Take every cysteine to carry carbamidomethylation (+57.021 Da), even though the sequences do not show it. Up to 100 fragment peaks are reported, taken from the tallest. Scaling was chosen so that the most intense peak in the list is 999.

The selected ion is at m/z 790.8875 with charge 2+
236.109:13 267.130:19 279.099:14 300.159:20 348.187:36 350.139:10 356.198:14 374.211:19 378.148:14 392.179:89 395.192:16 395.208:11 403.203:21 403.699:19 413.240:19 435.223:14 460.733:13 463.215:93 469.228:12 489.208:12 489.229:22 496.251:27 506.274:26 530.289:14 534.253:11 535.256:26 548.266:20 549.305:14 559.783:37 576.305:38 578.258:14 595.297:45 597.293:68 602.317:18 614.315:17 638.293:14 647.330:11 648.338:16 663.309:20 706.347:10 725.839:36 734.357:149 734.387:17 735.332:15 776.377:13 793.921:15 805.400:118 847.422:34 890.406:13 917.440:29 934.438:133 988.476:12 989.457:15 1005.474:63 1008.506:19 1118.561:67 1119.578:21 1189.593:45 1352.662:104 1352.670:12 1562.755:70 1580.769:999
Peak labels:
395.208	y3 +YGR
496.251	y4 +T
597.293	y5 +T
734.357	y6 +H
805.400	y7 +A
403.203	y7^2+
934.438	y8 +E
1005.474	y9 +A
1118.561	y10 +L
559.783	y10^2+
1189.593	y11 +A
595.297	y11^2+
1352.662	y12 +Y
392.179	b3 +IDY
463.215	b4 +A
576.305	b5 +L
647.330	b6 +A
776.377	b7 +E
847.422	b8 +A
725.839	y13-NH3^2+
534.253	b10-H2O^2+
435.223	a4
1580.769	precursor
279.099	internal DY
Match: IDYALAEAHTTYGR - 0.99
Chemical formula: C70H105N19O23
Monoisotopic mass: 1579.7631 Da
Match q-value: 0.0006
From protein: Small ribosomal subunit protein uS3 (rpsC, A5FMZ4)
Residues: 181-194
Species: Flavobacterium johnsoniae
Measured neutral mass: 1579.760 Da
Termini: one end was not made by the enzyme
Order not shown by the fragments: I1-D2, Y12-R14

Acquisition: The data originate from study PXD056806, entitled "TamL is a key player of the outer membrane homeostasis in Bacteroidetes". Sample organism: Flavobacterium johnsoniae. Sample details: medium: CYE medium. Cleavage enzyme: trypsin. MS instrument: timsTOF Pro.